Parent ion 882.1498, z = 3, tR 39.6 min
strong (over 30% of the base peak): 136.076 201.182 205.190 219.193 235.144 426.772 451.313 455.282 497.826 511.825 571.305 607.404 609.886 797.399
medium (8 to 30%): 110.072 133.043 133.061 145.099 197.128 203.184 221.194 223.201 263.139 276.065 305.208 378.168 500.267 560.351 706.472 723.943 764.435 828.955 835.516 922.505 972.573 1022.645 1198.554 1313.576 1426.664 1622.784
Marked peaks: 500.267 = y4+, 571.305 = y5+ +A, 797.399 = y7+ +PE, 1198.554 = y11+, 1313.576 = y12+ +D, 1426.664 = y13+ +L, 1622.784 = y15+ +PV, 426.772 = b2++ +[+304.2054]-K[+304.2054]D, 455.282 = b3++ +G, 1022.645 = b4+ +I, 511.825 = b4++, 560.351 = b5++ +P, 609.886 = b6++ +V, 723.943 = b8++ +LD, 835.516 = b2-NH3+
Assignment: [+304.2054]-K[+304.2054]DGIPVLDTGENPEAPMPR [99%]
Theoretical neutral mass: 2643.4152 Da | Intensity explained: 37% | Bond coverage: 10 of 18 | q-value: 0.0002 | From protein: V-type proton ATPase subunit a (C7M84_009204, A0A3R7QMP1) | Residues: 74-92 | Organism: Penaeus vannamei | Measured neutral mass: 2643.428 Da | Order not shown by the fragments: K1-D2, T9-N12, P13-E14, P16-R19

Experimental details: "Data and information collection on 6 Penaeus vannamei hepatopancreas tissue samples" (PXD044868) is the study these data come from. Organism of origin: Penaeus vannamei. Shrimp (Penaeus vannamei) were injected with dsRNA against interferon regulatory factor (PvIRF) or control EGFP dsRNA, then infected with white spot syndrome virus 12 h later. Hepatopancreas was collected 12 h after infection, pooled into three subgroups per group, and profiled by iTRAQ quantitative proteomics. Conditions of this sample: material: hepatopancreas; treatment: white spot syndrome virus infection; time: 12 h post infection. Peptides were produced with trypsin as the protease. The instrument used was Q Exactive HF.